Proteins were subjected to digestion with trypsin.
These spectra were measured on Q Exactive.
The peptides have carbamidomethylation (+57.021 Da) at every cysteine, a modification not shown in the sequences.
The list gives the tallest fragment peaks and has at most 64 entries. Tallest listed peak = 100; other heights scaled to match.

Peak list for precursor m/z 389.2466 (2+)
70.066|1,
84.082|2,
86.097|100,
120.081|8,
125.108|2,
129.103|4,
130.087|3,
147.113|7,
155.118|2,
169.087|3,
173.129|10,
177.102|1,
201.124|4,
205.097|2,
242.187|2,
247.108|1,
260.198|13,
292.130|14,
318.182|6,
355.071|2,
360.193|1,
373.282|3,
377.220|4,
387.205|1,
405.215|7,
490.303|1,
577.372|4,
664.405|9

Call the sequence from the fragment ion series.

Neutral precursor mass: 776.479 Da, from m/z 389.2466 at charge 2+.

y series, read from the C-terminus, beginning at water plus a proton (19.018):
y1 147.113: +128.095 = K
y2 260.198: +113.085 = L/I
y3 373.282: +113.084 = L/I
y5 577.372: +204.090 = a gap consistent with F + G
y6 664.405: +87.033 = S
From the last y ion to the whole peptide (MH+): 113.08 = L/I

b series from the N-terminal end, starting value H+ (1.007):
b2 201.124: +200.117 = a gap consistent with L/I + S, or T + V
b4 405.215: +204.091 = a gap consistent with F + G
Remaining mass between the last b ion and MH+ - H2O: 354.26 = an unread stretch

The steps fix LS(204.091 Da)LLK, where a mass stands for residues that they leave open. Each L may be isoleucine.

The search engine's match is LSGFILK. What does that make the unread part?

The gap of 204.091 is GF, calculated 204.090.
Calculated mass 776.480 Da; observed 776.479 Da.

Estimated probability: 0.99
Fragment assignments: 147.113 (y1); 260.198 (y2); 373.282 (y3); 577.372 (y5); 664.405 (y6); 201.124 (b2); 405.215 (b4); 129.103 (y1-H2O); 130.087 (y1-NH3); 242.187 (y2-H2O); 387.205 (b4-H2O); 173.129 (a2); 377.220 (a4); 177.102 (internal GF-CO); 205.097 (internal GF); 292.130 (internal SGF); 318.182 (internal GFI); 84.082 (Imm-K-NH3); 86.097 (Imm-L/I); 120.081 (Imm-F)